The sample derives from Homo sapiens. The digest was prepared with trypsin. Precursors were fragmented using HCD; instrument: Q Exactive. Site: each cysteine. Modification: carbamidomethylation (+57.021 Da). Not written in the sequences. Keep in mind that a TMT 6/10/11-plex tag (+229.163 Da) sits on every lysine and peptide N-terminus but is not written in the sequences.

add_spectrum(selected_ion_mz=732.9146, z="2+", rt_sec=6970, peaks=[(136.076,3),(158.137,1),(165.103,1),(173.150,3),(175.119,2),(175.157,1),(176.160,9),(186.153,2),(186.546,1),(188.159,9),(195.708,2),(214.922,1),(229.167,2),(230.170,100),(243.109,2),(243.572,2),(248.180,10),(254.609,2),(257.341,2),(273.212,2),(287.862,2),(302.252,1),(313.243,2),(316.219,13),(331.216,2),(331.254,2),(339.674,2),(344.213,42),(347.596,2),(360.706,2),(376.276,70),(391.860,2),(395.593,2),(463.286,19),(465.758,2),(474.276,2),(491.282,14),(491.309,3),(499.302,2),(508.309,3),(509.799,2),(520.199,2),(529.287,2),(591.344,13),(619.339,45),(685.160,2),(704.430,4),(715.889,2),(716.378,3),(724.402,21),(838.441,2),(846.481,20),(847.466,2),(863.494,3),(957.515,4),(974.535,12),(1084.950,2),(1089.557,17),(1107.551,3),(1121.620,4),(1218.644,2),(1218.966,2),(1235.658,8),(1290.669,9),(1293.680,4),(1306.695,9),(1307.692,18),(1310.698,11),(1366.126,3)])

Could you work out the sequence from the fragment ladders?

Given a precursor m/z of 732.9146 and a charge of 2+, the neutral mass equals 1463.815 Da.

Beginning at water plus a proton (19.018), read the y ions from the C-terminus:
y1 376.276: +357.258 = K(+229.16)
y2 491.309: +115.033 = D
y? 1121.620: +630.311 = residues left unassigned
From the last y ion to the whole peptide (MH+): 343.20 = N with the terminal +229.16

b ladder, starting at 1.007 for a proton, read from the N-terminus:
b1 344.213: +343.206 = N with the terminal +229.16
b2 491.282: +147.069 = F
b3 619.339: +128.057 = Q
b5 846.481: +227.142 = a mass that would fit A + R, or L/I + N, or Q + V
b6 974.535: +128.054 = Q
b7 1089.557: +115.022 = D
Remaining mass between the last b ion and MH+ - H2O: 357.25 = K(+229.16)

Partial sequence: NFQ[227.142 Da]QDK.

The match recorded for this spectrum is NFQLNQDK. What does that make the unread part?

LN accounts for the 227.142 gap (calc. 227.127).
The peptide's calculated mass is 1463.814 Da.

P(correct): 99%
Peak identities:
  230.170 tag ion
  243.109 internal NQ
  316.219 a1+
  344.213 b1+
  376.276 y1+
  463.286 a2+
  474.276 y2-NH3+
  491.282 b2+
  491.309 y2+
  591.344 a3+
  619.339 b3+
  716.378 y4-NH3+
  724.402 precursor-NH3++
  846.481 b5+
  957.515 b6-NH3+
  974.535 b6+
  1089.557 b7+
  1121.620 y7+